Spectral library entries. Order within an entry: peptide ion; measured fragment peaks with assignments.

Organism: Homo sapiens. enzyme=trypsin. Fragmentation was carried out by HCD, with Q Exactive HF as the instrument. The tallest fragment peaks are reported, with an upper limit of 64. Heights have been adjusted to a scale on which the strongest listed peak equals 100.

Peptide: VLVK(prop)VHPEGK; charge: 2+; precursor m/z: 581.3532
84.08 26 immonium K-NH3
86.10 33 immonium L/I
88.04 7
110.07 6 immonium H
129.10 100 y1-H2O
130.09 4 y1-NH3
134.05 19
140.11 26
147.11 7 y1
157.10 22
157.13 5
169.13 8
185.06 6
185.17 53 a2
187.14 18
203.07 7
204.13 14 y2
213.13 4
213.16 43 b2
215.14 10
231.06 22
240.13 13
249.07 21
258.15 19
284.20 8 int. VK(prop)
325.22 5
327.20 6
343.23 4
353.22 9
364.10 4
371.23 4
397.21 4
397.28 5 int. LVK(prop)
413.20 7 y4-NH3
421.26 7 int. K(prop)VH
425.74 7 y7++
430.23 34 y4
458.27 5
475.28 23 y8++
496.35 7 b4
520.33 10 int. VK(prop)VH
528.23 6
531.82 11 y9++
541.29 5
549.28 7 y5-H2O
567.29 14 y5
643.26 5
656.33 8
657.32 5
661.27 18
666.36 17 y6
709.94 5
732.48 5 b6
771.35 6
789.36 12
850.48 31 y7
871.46 4
903.46 5
912.53 4
913.53 5
949.55 40 y8
1003.50 6
1004.50 9
1062.65 5
Confidence in the match: probable, 90%

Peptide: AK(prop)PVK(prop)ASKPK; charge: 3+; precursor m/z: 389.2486
84.08 55 immonium K-NH3
86.10 4
101.11 1 immonium K
126.09 2
129.06 2
129.10 23 y1-H2O
130.09 2 y1-NH3
130.10 1
132.08 2
137.11 2
140.11 100
147.11 5 y1
155.12 4
157.13 6
169.13 31
175.12 4
185.13 5
197.13 12
203.14 10
211.14 3
213.12 10
214.16 15
216.11 2
216.14 3
226.16 9 y2-H2O
228.17 3 a2
239.14 12 b2-NH3
240.14 2
244.17 25 y2
256.17 26 b2
258.15 3
266.67 1
284.20 2
287.17 1 int. ASK
317.23 2
343.20 4 int. K(prop)AS
355.07 2
355.24 1 y3-NH3
356.07 4
357.73 4 y6++
363.24 1
365.57 2 y9+++
372.26 2 y3
381.25 12 int. K(prop)PV
382.74 1
383.24 2
403.23 3
407.27 4 y7++
446.79 7 y8-H2O++
452.29 7 b4
455.79 48 y8++
459.29 7 y4
469.32 2
471.29 3 int. K(prop)ASK
512.32 2 y5-H2O
530.33 21 y5
539.32 3 int. PVK(prop)AS
547.85 2 y9++
587.36 2
667.42 4 int. PVK(prop)ASK
696.45 2 y6-H2O
714.45 25 y6
782.48 2
813.52 8 y7
Confidence in the match: probable, 90%